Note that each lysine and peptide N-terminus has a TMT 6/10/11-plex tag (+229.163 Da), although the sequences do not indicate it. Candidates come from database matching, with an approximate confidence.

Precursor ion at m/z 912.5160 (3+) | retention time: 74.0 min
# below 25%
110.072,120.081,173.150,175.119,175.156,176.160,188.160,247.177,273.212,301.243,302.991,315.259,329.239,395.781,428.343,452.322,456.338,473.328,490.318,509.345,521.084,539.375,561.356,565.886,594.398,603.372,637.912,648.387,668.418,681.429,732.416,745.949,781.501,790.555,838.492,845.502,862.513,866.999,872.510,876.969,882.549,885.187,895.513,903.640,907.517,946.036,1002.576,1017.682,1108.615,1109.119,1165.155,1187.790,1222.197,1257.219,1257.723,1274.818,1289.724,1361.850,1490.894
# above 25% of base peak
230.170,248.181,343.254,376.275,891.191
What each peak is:
- 230.17: tag ion
- 315.26: a1+
- 343.25: b1+
- 376.28: y1+
- 395.78: y3++
- 428.34: a2+
- 452.32: y4++
- 456.34: b2+
- 509.35: y5++
- 539.38: b3-CH4SO+
- 565.89: y6++
- 594.40: y7++
- 603.37: b3+
- 637.91: y8++
- 668.42: b4-CH4SO+
- 681.43: y9++
- 732.42: b4+
- 745.95: y10++
- 781.50: b5-CH4SO+
- 790.56: y3+
- 838.49: y12++
- 845.50: b5+
- 867.00: y13++
- 882.55: b6-CH4SO+
- 891.19: precursor-CH4SO+++
- 895.51: y14++
- 903.64: y4+
- 946.04: y15++
- 1002.58: y16++
- 1017.68: y5+
- 1187.79: y7+
- 1274.82: y8+
- 1361.85: y9+
- 1490.89: y10+
Plausible peptides:
- LIM[Oxidation]ELTGGGQESSGLNLGKK (0.99)
Formula: C110[13C]12H210N27[15N]3O37S; Error: -9.0 ppm; Intensity explained: 61%; Backbone bonds with an ion: 17 of 19; Taxon: Equus caballus; Precursor neutral mass: 2734.526 Da

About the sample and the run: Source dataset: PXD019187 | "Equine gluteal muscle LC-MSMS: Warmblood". The sample was sourced from Equus caballus. Sample details: strain: Warmblood; material: gluteus medius muscle; mixed groups: myofibrillar myopathy and control horses in one TMT10 set; extract: RIPA buffer protein extract, tryptic peptides. Digestion was done with trypsin. Source instrument: Q Exactive HF.